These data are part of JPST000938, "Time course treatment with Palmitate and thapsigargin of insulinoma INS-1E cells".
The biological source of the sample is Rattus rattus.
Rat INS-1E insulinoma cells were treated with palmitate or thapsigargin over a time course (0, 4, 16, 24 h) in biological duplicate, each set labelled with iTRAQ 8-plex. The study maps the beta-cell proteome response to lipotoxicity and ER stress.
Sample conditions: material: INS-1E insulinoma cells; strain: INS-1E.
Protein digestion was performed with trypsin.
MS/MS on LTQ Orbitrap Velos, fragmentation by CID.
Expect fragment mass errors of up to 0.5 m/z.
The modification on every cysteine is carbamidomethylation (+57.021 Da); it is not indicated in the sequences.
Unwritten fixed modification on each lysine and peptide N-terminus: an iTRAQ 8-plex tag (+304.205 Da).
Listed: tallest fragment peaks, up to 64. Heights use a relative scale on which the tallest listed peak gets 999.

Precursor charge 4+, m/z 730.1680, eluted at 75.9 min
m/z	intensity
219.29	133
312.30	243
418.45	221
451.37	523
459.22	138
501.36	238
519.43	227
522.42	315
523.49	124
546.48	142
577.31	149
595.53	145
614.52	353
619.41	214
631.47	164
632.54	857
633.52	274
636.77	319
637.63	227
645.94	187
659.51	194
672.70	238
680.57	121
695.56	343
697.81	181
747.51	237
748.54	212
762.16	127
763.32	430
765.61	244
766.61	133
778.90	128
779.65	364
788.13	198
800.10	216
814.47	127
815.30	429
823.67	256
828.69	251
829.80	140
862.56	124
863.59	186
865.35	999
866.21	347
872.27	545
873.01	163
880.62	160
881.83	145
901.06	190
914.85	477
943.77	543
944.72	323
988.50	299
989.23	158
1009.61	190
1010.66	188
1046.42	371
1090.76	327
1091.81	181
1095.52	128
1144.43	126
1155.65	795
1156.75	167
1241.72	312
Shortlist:
1) ITLPVDFVTADKFD(-h2o)ENAK [tentative]
2) ITLPVDFVTAD(-h2o)KFDENAK [doubtful]
3) ITLPVDFVTADKFDE(-h2o)NAK [doubtful]
Neutral mass: 2916.643 Da
Identified fragments for the leading candidate:
451.37  y1
522.42  y2
765.61  y4
862.56  y5
1009.61  y6
814.47  y9(2+)
865.35  y10(2+)
577.31  y10(3+)
914.85  y11(2+)
988.50  y12(2+)
697.81  y13(3+)
1095.52  y14(2+)
418.45  b1
519.43  b2
632.54  b3
828.69  b5
943.77  b6
1090.76  b7
645.94  b9(2+)
619.41  y3-17
747.51  y4-18
501.36  b2-18
614.52  b3-18
672.70  b10-18(2+)
523.49  y2 M+1
633.52  b3 M+1
766.61  y4 M+1
829.80  b5 M+1
944.72  b6 M+1
1091.81  b7 M+1